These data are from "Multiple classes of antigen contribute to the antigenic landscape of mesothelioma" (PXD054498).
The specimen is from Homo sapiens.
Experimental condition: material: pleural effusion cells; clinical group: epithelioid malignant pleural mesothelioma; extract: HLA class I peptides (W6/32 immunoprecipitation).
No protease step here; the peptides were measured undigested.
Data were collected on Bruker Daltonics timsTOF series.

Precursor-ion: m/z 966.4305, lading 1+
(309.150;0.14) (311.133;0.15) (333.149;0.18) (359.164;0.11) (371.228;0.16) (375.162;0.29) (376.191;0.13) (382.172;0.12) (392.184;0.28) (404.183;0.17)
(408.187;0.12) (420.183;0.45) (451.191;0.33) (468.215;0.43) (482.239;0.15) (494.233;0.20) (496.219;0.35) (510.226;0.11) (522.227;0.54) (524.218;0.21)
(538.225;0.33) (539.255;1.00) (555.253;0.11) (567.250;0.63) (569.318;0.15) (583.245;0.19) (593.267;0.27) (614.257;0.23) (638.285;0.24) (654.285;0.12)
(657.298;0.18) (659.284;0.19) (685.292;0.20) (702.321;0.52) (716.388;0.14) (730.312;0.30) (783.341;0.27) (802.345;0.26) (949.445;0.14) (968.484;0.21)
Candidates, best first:
1. AYGGAFYAF (confidence 0.90)
2. AFYGQSFF (confidence 0.05)
Protein: Trans-3-hydroxy-L-proline dehydratase (L3HYPDH, Q96EM0)
Protein positions: 186-194
Protein's organism: Homo sapiens
Residues whose order the peaks leave open: A1-A5, A8-F9
Ions assigned (first sequence):
539.255 a6
567.250 b6
702.321 a7
420.183 b5
730.312 b7
783.341 b8-H2O
949.445 p-NH3
382.172 y3-H2O